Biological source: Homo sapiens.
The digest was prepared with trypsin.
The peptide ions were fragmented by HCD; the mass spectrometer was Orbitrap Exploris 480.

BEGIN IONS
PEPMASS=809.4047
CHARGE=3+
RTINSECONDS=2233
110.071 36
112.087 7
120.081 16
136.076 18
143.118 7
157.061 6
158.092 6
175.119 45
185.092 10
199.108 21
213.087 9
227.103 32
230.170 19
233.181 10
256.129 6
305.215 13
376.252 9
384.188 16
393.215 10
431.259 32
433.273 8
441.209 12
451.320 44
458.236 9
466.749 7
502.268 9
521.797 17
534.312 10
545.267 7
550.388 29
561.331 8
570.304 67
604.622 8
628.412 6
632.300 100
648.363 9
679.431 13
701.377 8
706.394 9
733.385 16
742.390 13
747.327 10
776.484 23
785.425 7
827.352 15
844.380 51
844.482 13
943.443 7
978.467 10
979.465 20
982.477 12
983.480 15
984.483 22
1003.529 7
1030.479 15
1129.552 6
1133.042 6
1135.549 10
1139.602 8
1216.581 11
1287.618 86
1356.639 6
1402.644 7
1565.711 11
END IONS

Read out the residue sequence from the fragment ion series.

The neutral mass is 2425.192 Da for the 3+ precursor at m/z 809.4047.

y ions: C-terminus first, starting mass water plus a proton (19.018):
y1 175.119: +156.101 = R
y? 458.236: +283.117 = a gap that could be P + W
y? 545.267: +87.031 = S
y? 632.300: +87.033 = S
y? 747.327: +115.027 = D
y? 844.380: +97.053 = P
y? 943.443: +99.063 = V
y? 1030.479: +87.036 = S
y? 1129.552: +99.073 = V
y? 1216.581: +87.029 = S
y? 1287.618: +71.037 = A
y? 1402.644: +115.026 = tentatively D
y? 1565.711: +163.067 = Y
Delta mass, final y ion to intact peptide (MH+): 860.49 = a gap, left open

b series | from N-terminus | start H+ (1.007):
b1 376.252: +375.245 = A with the terminal +304.21
b? 1139.602: +763.350 = a gap, left open

From b 376.252, y 1565.711 and the neutral mass: 485.24 = a gap, left open

These steps get as far as (+304.21)-A[485.24]Y[115.026]ASVSVPDSS[283.117]R, leaving the gaps open.

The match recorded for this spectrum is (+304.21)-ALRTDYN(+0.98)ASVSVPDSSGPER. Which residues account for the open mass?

The gap of 485.24 is LRTD, calculated 485.260.
The gap of 115.026 is N(+0.98), calculated 115.027.
The gap of 283.117 is GPE, calculated 283.117.
Whole peptide: calculated 2425.205 Da, measured 2425.192.

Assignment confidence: almost certain
Assigned peaks: 112.087: immonium R-NH3 | 136.076: immonium Y | 158.092: y1-NH3+ | 175.119: y1+ | 185.092: internal-PD-CO | 199.108: internal-PE-CO | 213.087: internal-PD | 227.103: internal-PE | 305.215: tag ion | 376.252: b1+ | 384.188: y3-NH3+ | 431.259: b5++ | 441.209: y4-NH3+ | 458.236: y4+ | 545.267: y5+ | 570.304: b7++ | 628.412: b3-NH3+ | 632.300: y6+ | 733.385: b11-H2O++ | 742.390: b11++ | 747.327: y7+ | 827.352: y8-NH3+ | 844.380: y8+ | 844.482: b5-NH3+ | 943.443: y9+ | 1030.479: y10+ | 1129.552: y11+ | 1139.602: b7+ | 1216.581: y12+ | 1287.618: y13+ | 1402.644: y14+ | 1565.711: y15+